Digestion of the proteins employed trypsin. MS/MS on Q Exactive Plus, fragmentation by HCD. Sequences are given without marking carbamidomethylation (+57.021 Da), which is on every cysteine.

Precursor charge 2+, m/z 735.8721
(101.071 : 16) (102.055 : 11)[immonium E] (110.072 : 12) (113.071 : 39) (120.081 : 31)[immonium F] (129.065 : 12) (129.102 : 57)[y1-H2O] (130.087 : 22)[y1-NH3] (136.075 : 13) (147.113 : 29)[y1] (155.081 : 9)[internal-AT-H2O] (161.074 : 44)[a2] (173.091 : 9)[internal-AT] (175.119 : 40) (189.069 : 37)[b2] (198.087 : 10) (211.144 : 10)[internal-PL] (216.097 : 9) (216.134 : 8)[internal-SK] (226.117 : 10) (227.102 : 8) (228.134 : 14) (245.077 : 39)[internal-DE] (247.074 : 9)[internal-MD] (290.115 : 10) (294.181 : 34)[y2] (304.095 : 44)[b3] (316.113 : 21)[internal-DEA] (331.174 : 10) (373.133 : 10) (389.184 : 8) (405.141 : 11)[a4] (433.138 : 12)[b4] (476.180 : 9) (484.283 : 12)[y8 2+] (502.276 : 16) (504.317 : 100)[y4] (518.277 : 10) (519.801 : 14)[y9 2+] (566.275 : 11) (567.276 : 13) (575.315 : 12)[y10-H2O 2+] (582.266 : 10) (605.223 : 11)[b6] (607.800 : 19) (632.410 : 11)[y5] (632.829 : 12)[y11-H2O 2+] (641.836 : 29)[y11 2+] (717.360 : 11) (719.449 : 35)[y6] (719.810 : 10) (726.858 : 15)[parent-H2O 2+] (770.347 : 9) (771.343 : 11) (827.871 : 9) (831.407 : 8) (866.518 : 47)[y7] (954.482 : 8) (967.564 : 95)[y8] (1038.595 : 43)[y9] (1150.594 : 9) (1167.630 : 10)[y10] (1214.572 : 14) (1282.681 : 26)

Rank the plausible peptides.
1. GMDEATFSKPLFK (99%)

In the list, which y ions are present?
y1, y2, y4, y5, y6, y7, y8, y9, y10 and y11.

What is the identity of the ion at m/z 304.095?
m/z: 304.095 | Ion: b3 | Description: the first 3 residues (GMD), charge 1+

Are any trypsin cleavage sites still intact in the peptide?
Missed cleavages: none.